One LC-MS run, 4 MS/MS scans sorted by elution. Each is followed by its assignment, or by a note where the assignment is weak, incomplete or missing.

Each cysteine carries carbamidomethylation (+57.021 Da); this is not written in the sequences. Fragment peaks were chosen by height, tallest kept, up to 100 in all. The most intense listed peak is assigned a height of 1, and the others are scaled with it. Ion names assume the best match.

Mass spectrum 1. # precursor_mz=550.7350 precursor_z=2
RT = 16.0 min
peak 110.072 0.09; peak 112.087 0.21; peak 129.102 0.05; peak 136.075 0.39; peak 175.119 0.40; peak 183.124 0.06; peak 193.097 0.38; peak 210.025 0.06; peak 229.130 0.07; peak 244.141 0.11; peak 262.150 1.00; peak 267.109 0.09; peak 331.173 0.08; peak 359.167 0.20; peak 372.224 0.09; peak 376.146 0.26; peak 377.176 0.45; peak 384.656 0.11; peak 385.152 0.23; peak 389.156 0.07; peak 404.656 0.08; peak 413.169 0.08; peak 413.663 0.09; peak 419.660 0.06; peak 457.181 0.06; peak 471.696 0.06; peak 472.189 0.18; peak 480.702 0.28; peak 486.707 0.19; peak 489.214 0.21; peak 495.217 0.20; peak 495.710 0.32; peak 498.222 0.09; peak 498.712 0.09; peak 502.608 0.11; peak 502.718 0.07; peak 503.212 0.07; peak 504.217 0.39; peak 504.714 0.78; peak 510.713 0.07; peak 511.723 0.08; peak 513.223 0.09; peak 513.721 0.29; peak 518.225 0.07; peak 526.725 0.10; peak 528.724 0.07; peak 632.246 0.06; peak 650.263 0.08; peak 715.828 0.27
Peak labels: nothing assigned
ID: no reliable match

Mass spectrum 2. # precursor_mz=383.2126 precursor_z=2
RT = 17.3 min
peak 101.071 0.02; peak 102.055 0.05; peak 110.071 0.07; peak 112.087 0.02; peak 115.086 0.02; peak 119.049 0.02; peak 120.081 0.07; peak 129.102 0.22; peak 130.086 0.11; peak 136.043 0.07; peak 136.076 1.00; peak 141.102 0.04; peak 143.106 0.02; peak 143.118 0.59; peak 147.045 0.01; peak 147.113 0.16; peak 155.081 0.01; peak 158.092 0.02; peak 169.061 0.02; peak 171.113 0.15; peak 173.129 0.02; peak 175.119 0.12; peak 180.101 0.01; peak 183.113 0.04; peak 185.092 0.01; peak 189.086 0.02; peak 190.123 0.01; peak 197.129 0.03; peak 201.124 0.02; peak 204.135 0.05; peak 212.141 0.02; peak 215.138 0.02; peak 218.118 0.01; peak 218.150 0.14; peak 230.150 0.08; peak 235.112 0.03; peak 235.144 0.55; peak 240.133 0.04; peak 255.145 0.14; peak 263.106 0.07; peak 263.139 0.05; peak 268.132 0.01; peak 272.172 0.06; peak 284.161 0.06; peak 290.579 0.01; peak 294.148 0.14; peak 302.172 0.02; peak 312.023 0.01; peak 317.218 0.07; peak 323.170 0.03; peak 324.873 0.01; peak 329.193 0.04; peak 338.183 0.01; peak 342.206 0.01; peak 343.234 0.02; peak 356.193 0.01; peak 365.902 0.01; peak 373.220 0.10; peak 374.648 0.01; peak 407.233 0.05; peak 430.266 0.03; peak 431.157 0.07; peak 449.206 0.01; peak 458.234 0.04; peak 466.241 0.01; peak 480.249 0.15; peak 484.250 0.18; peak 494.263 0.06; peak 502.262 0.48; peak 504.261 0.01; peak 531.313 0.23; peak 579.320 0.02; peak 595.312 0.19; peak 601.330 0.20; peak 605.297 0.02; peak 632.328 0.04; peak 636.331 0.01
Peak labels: 147.113 -> y1 +K, 294.148 -> y2 +M[Oxidation], 407.233 -> y3 +I, 494.263 -> y4 +S, 595.312 -> y5 +T, 171.113 -> b2 +AV, 129.102 -> y1-H2O, 130.086 -> y1-NH3, 230.150 -> y2-CH4SO, 343.234 -> y3-CH4SO, 430.266 -> y4-CH4SO, 531.313 -> y5-CH4SO, 143.118 -> a2, 284.161 -> int. TSI-H2O, 302.172 -> int. TSI, 449.206 -> int. TSIM[Oxidation]
ID: AVTSIM[Oxidation]K
Conf.: 0.85
PTMs: oxidation on M6
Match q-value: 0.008

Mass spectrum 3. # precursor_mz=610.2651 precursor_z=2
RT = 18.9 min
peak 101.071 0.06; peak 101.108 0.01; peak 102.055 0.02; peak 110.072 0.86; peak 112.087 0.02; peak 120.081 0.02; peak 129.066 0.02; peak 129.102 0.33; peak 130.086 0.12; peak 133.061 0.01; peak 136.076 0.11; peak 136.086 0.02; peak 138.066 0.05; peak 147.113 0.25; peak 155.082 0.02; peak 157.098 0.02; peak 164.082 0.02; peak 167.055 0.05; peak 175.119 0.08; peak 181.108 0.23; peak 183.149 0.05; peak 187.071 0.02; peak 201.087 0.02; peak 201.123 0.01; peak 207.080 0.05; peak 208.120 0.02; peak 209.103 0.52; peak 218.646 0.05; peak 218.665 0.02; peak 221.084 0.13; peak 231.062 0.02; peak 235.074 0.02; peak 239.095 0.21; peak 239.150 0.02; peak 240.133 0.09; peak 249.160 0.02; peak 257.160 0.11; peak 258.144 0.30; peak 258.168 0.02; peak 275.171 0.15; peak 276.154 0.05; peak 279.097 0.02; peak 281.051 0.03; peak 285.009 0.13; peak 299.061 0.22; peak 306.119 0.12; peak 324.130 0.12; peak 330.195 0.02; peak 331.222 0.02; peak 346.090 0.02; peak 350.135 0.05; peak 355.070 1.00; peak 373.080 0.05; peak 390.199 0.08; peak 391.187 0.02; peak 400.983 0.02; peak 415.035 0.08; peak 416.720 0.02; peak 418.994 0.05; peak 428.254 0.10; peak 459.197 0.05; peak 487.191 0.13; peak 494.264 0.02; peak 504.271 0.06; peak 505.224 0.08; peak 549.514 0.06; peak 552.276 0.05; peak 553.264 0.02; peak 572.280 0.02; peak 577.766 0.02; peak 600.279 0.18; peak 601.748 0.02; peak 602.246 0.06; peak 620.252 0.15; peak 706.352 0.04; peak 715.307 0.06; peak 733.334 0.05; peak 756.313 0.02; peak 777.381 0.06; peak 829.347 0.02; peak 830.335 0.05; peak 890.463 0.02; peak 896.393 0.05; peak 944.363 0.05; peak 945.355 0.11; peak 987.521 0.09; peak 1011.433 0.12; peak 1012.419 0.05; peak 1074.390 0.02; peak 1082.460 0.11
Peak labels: nothing assigned
ID: unassigned

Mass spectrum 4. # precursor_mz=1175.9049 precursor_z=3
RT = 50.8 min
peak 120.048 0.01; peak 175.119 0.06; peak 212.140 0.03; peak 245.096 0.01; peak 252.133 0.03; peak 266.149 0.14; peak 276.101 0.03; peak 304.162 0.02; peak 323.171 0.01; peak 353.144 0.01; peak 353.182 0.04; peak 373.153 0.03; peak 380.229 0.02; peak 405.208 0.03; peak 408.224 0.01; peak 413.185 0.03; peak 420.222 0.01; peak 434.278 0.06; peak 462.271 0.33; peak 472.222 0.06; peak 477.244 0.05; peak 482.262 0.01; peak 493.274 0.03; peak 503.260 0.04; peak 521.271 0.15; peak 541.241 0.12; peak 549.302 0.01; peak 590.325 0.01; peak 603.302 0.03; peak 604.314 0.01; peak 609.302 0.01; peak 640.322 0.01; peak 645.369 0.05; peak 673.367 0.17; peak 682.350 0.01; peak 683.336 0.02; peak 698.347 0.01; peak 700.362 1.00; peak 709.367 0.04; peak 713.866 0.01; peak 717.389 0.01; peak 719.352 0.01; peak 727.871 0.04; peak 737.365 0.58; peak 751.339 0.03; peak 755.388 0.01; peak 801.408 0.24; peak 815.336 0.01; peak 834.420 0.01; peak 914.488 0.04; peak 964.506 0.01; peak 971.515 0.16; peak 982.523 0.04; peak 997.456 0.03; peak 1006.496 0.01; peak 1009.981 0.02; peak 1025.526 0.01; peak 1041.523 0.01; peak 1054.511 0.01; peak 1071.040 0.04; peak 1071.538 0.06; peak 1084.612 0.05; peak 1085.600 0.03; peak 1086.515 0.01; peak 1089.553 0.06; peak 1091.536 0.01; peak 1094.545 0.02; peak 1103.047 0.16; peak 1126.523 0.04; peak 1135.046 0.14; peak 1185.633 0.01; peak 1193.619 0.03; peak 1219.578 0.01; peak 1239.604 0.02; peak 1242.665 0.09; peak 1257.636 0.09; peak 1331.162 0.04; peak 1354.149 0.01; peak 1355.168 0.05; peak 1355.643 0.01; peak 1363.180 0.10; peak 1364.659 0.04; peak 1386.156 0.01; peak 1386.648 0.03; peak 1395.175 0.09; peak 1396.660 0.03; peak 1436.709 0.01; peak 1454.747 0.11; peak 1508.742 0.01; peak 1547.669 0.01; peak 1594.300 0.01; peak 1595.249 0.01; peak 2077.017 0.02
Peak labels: nothing assigned
ID: unidentified

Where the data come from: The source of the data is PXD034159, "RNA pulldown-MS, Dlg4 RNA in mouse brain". Taxonomy: Mus musculus. The study aims to find brain RNA-binding proteins that prefer m6A-modified RNA. Biotinylated RNA baits from a known m6A site in the Dlg4 (PSD-95) mRNA 3'-UTR, carrying m6A or unmodified A, were used for pulldowns from mouse brain lysate. Enrichment was compared against the A-RNA and no-RNA pulldowns. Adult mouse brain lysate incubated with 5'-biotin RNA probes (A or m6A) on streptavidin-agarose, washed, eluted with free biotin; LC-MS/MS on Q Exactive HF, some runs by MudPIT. Recorded for this sample: material: brain lysate; extract: RNA pulldown eluate (biotin elution). Digest: trypsin. What were the spectra measured on? Q Exactive HF.